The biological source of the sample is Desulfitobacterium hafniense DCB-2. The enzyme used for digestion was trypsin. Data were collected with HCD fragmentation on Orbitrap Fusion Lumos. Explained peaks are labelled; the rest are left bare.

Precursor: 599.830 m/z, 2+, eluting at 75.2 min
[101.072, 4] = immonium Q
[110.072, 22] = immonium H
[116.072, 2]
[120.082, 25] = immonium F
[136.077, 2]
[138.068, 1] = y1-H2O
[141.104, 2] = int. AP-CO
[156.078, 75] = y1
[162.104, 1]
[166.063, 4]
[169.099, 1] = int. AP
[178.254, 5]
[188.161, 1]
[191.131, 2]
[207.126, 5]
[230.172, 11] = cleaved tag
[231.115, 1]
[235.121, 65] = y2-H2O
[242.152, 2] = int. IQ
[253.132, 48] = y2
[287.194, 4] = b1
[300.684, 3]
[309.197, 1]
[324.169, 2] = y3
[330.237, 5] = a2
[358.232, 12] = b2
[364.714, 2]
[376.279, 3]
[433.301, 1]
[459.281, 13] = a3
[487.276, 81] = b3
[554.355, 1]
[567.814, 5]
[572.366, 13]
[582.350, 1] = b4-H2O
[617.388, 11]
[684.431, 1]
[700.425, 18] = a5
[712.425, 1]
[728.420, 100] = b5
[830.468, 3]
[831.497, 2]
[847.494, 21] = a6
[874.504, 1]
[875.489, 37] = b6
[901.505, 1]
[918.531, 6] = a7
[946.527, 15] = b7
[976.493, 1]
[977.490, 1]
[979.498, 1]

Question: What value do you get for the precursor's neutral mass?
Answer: Take the m/z, subtract 1.00728, multiply what remains by 2, and you get 1197.645 Da.

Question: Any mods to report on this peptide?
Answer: Yes: a TMT 6/10/11-plex tag on the N-terminus.

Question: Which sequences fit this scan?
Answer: [TMT6plex]-GAEIQFAPH - confident, 99%